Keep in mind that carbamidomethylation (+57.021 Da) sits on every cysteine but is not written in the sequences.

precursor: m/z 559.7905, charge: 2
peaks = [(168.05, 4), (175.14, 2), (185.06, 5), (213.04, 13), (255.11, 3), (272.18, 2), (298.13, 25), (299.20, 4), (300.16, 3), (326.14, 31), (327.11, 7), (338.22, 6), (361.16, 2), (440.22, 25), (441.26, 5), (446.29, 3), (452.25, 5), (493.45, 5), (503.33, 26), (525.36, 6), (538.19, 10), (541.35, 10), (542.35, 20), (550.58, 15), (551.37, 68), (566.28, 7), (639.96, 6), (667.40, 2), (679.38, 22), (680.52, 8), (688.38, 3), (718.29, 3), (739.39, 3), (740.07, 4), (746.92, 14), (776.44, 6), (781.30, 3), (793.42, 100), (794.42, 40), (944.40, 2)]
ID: (+26)-LWNLNNYR
Match probability: 70%
Other possibilities: -
Neutral mass: 1117.566 Da
Fragment matches:
175.14	y1
338.22	y2
452.25	y3
566.28	y4
679.38	y5
793.42	y6
326.14	b2
440.22	b3
667.40	b5
781.30	b6
944.40	b7
776.44	y6-NH3
298.13	a2
525.36	a4
550.58	parent-H2O^2
441.26	b3+i
680.52	y5+i
794.42	y6+i

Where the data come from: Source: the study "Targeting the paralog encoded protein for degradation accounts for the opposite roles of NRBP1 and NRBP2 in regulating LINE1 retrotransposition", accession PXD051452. The sample was taken from Homo sapiens. The sample: strain: MCF-7; material: cells; extract: immunoprecipitate, in-gel trypsin digest. Digest: trypsin. Fragment tolerance: 0.5 m/z.